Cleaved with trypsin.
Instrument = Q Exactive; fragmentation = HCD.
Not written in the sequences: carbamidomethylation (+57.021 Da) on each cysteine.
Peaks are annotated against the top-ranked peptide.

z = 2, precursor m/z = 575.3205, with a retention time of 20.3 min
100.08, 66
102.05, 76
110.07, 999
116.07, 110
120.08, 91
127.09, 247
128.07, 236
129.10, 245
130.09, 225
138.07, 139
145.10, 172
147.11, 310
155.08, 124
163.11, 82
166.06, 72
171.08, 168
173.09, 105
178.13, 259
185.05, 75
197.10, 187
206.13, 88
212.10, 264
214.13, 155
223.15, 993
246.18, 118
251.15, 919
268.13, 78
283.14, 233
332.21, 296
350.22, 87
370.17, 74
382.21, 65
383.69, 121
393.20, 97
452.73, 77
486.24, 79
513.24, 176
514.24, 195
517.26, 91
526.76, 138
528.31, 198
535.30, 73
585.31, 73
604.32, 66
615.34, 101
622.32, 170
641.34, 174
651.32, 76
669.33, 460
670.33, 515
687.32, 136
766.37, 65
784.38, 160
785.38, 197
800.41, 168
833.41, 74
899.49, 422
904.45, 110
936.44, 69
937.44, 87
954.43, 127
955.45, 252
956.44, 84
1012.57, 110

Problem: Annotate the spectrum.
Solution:
- 110.07: imm. H
- 223.15: a2
- 251.15: b2
- 899.49: y9
- 147.11: y1
- 332.21: b3-H2O
- 212.10: internal PN
- 129.10: y1-H2O
- 283.14: internal PNA
- 130.09: y1-NH3
- 528.31: y5
- 622.32: b6
- 800.41: y8
- 246.18: y2
- 904.45: b9
- 1012.57: y10
- 615.34: y6
- 350.22: b3
- 452.73: b9(2+)
- 370.17: internal NASP
- 833.41: b8
- 535.30: b5
- 604.32: b6-H2O
- 382.21: internal PNAV

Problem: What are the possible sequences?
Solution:
#1 HLVNASPNAVK, 0.99

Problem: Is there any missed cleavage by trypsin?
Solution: None.

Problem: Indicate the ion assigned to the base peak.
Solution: Peak at m/z 110.07, assigned imm. H: the immonium ion of histidine.

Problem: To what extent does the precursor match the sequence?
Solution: The theoretical m/z is 575.3224, which gives an error of -3.3 ppm.

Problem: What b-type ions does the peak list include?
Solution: b2, b3, b5, b6, b8 and b9.